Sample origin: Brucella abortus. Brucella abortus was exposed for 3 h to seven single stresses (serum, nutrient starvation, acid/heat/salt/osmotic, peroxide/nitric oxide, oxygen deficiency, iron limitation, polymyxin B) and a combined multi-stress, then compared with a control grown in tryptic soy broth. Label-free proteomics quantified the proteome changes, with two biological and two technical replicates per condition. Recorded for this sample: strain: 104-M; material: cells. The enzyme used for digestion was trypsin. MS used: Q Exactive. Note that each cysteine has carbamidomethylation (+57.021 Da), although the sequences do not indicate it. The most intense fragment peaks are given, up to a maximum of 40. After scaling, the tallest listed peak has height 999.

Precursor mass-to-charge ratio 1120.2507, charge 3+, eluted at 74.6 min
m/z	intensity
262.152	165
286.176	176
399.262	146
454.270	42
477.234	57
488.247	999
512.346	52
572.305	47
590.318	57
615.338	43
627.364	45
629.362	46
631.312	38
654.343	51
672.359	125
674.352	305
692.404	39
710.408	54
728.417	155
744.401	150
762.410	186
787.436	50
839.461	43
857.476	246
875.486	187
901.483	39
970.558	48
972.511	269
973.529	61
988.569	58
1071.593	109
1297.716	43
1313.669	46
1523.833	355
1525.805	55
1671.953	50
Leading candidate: ASASLLEPITIEAYGSTMPINQVANISVPESR, probability 90%
Modified residues: none; Precursor error: +5.3 ppm; Matched intensity: 59%; Backbone bonds with an ion: 10 of 31; Measured neutral mass: 3357.730 Da; Order not shown by the fragments: A1-E7, P8-M18, P19-I20, N21-Q22, S27-V28, P29-E30, S31-R32
Explained peaks: y2 (262.152), IEAY internal (477.234), y4 (488.247), b7-18 (654.343), b7 (672.359), y6 (674.352), y14^2 (762.410), y7 (787.436), y8 (901.483), y9 (972.511), y10 (1071.593), y12 (1313.669), y14 (1523.833)